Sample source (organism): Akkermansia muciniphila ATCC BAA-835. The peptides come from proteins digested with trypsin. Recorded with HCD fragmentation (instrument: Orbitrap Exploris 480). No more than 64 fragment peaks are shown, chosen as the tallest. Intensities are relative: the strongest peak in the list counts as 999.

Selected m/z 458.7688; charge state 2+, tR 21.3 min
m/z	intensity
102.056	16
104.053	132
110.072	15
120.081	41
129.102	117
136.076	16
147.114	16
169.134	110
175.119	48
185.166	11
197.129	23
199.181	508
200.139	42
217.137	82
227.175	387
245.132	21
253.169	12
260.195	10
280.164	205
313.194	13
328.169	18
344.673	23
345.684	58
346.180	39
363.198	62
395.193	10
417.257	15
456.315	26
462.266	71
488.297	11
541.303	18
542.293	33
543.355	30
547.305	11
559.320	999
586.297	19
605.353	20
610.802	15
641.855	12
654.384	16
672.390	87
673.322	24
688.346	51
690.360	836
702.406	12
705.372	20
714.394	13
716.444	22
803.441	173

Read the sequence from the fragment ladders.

The precursor has m/z 458.7688 and charge 2+, which gives a neutral mass of 915.523 Da.

y series, read from the C-terminus, beginning at water plus a proton (19.018):
y1 175.119: +156.101 = R
y3 363.198: +188.079 = a gap that could be G + M, or S + T
y4 462.266: +99.068 = V
y5 559.320: +97.054 = P
y6 690.360: +131.040 = M
y7 803.441: +113.081 = L/I
From: last y ion; to: whole peptide (MH+); difference: 113.09 = L/I

These singly charged ions give only part of the sequence: LLMPV(188.079 Da)R. Any L could be I.

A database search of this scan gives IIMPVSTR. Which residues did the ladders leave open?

- ST: calculated 188.080, observed 188.079
The peptide's calculated mass is 915.521 Da.

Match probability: 0.98
Assignments: imm. M 104.053, int(PV-CO) 169.134, y1 175.119, int(PV) 197.129, a2 199.181, int(IM-CO) 217.137, b2 227.175, int(IM) 245.132, y5 2+ 280.164, int(MPV) 328.169, y6 2+ 345.684, y3 363.198, y4 462.266, y5-NH3 542.293, y5 559.320, y6 690.360, y7 803.441